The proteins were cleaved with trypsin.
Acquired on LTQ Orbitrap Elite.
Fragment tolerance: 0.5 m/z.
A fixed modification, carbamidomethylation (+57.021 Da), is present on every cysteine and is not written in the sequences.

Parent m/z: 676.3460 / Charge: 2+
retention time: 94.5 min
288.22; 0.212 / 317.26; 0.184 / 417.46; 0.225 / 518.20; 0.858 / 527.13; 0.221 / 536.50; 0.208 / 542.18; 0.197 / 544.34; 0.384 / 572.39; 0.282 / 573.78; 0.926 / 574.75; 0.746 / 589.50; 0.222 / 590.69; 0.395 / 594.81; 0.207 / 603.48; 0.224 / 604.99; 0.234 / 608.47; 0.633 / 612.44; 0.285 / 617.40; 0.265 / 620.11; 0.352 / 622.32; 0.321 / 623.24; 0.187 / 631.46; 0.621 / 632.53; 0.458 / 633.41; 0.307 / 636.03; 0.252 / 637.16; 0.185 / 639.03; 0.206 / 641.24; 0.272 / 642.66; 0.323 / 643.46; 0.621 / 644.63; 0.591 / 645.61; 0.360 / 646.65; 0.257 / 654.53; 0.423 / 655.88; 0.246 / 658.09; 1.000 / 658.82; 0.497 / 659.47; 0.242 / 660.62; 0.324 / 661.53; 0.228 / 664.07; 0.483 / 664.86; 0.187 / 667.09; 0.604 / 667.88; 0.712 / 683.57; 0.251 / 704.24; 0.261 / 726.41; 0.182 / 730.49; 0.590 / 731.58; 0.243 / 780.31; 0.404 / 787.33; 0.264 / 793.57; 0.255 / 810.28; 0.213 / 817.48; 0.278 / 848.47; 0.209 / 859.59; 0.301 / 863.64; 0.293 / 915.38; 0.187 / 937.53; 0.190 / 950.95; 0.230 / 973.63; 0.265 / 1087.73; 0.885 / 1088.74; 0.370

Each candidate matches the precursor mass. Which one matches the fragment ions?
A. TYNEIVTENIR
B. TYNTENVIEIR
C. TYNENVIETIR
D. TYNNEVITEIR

Option D. Matches (b and y ions) = 7 for A, 5 for B, 8 for C and 10 for D.

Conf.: 99%
Peak assignments: 288.22 [y2]; 417.46 [y3]; 631.46 [y5]; 730.49 [y6]; 859.59 [y7]; 973.63 [y8]; 1087.73 [y9]; 544.34 [y9++]; 622.32 [b5]; 817.48 [b7-NH3]; 731.58 [y6 isotope]; 1088.74 [y9 isotope]